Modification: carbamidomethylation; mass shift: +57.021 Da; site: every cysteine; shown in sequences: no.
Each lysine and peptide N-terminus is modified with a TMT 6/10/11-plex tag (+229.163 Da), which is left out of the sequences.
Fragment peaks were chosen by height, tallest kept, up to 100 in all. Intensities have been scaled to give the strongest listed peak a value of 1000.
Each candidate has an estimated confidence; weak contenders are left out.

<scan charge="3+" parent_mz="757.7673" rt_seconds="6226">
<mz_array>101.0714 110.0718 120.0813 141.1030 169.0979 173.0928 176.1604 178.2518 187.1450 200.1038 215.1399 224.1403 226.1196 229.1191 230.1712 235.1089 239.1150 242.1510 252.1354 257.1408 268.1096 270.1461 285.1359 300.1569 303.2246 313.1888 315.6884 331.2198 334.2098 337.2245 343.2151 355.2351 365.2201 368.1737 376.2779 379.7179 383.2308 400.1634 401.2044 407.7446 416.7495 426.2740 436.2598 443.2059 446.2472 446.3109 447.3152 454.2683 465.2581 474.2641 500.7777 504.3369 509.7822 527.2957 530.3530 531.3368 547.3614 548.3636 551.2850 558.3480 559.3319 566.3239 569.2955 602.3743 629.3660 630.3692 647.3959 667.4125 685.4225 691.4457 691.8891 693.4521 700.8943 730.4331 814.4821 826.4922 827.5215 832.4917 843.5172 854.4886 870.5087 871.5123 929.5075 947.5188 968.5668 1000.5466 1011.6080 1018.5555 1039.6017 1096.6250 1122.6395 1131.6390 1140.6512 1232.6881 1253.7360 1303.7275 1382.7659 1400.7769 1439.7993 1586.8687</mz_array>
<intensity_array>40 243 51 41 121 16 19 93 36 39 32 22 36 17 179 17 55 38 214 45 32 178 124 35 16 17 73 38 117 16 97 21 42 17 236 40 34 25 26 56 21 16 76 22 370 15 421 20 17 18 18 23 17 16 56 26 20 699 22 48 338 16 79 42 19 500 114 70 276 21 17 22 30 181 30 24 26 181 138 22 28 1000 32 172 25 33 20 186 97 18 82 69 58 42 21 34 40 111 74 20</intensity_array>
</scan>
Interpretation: TDLAQLPATLADFHTAK
P(correct): 99%
Molecular formula: C97[13C]8H169N23[15N]2O30
Calculated monoisotopic mass: 2270.2676 Da
Precursor mass error: +5.5 ppm
Explained intensity: 87%
Backbone bonds with an ion: 15 of 16
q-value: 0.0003
Protein match: Extracellular solute-binding protein family 1 (Dhaf_4723, B8FYW6)
Organism: Desulfitobacterium hafniense
Order not fixed by the main ion series: Q5-L6
Fragment ions: b6 = 871.5123, y3 = 548.3636, b4 = 630.3692, y2 = 447.3152, b2 = 446.2472, b3 = 559.3319, y4 = 685.4225, imm. H = 110.0718, y1 = 376.2779, internal PAT-H2O = 252.1354, y7 = 1018.5555, y5 = 832.4917, tag ion = 230.1712, internal PAT = 270.1461, y6 = 947.5188, a6 = 843.5172, internal FH = 285.1359, internal PA = 169.0979, y4-H2O^2 = 334.2098, y11 = 1400.7769, y4^2 = 343.2151, b8 = 1039.6017, b9-H2O = 1122.6395, internal PATLAD = 569.2955, b12 = 1439.7993, y4-H2O = 667.4125, y8 = 1131.6390, b9 = 1140.6512, y5-H2O^2 = 407.7446, y3-H2O = 530.3530, internal HT = 239.1150, imm. F = 120.0813, internal FH-CO = 257.1408, y9 = 1232.6881, a4 = 602.3743, internal PA-CO = 141.1030, y11-H2O = 1382.7659, imm. Q = 101.0714, internal AQ = 200.1038, b1 = 331.2198, internal QL = 242.1510, internal TL-CO = 187.1450, internal DLA = 300.1569, y10 = 1303.7275, internal LPAT = 383.2308, y7-H2O = 1000.5466, y6-H2O = 929.5075, internal TL = 215.1399, y5-H2O = 814.4821, y11^2 = 700.8943, a3 = 531.3368, internal TLAD = 401.2044, internal DFH = 400.1634, b7 = 968.5668, b6-NH3 = 854.4886, y5^2 = 416.7495, b10 = 1253.7360, internal PATLA = 454.2683, a8 = 1011.6080, b13 = 1586.8687, y7-H2O^2 = 500.7777, y6^2 = 474.2641, y7^2 = 509.7822, y11-H2O^2 = 691.8891, internal LAQ = 313.1888, y6-H2O^2 = 465.2581, internal DL = 229.1191, y8^2 = 566.3239, internal LAQL = 426.2740, a1 = 303.2246, internal AT = 173.0928

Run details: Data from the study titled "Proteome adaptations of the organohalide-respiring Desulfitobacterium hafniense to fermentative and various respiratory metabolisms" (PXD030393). Sample organism: Desulfitobacterium hafniense DCB-2. Sample conditions: strain: DCB-2; material: cells; extract: OFF-Gel peptide fraction; fraction: 05. The proteins underwent trypsin digestion. Spectra from Orbitrap Fusion Lumos, fragmentation method HCD.